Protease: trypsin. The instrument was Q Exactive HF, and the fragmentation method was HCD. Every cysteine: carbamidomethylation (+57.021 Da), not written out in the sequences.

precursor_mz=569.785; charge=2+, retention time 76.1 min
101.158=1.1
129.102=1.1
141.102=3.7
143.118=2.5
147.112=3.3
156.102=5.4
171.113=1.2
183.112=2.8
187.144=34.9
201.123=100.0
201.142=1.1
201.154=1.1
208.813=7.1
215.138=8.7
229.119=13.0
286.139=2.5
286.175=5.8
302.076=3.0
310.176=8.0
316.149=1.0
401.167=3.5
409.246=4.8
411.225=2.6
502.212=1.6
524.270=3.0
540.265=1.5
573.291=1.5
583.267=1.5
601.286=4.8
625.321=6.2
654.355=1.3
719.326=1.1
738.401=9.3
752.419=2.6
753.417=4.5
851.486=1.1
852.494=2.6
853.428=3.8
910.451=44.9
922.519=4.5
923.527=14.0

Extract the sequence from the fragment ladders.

The precursor ion at m/z 569.785 carries charge 2+, so its neutral mass is 1137.555 Da.

y ions read from the C-terminal end; the starting point is water plus a proton (19.018):
y1 147.112: +128.094 = K
y2 310.176: +163.064 = Y
y3 409.246: +99.070 = V
y4 524.270: +115.024 = D
y5 625.321: +101.051 = T
y6 738.401: +113.080 = L/I
y7 853.428: +115.027 = D
y8 910.451: +57.023 = G
Taking the last y ion from MH+ leaves 228.11 = tentatively D + L/I, or E + V, or M + P, order unknown

b series | from N-terminus | start H+ (1.007):
b2 229.119: +228.112 = tentatively D + L/I, or E + V, or M + P, order unknown
b3 286.139: +57.020 = G
b4 401.167: +115.028 = D

From these steps alone: {228.112}GDLTDVYK. Each L may be isoleucine.

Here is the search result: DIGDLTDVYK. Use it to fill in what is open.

228.112: DI, 228.111 by calculation
The whole peptide comes to 1137.555 Da, against 1137.555 measured.

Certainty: 99%
Matched peaks: 201.123 a2, 910.451 y8, 229.119 b2, 738.401 y6, 310.176 y2, 625.321 y5, 409.246 y3, 853.428 y7, 401.167 b4, 147.112 y1, 524.270 y4, 286.139 b3, 143.118 IG-CO internal, 171.113 IG internal, 129.102 y1-H2O, 316.149 TDV internal
Probably mixed in: TIAVVIETYK (2+, m/z 568.83): 215.138 b2, 286.175 b3, 411.225 y3, 540.265 y4, 752.419 y6, 851.486 y7, 922.519 y8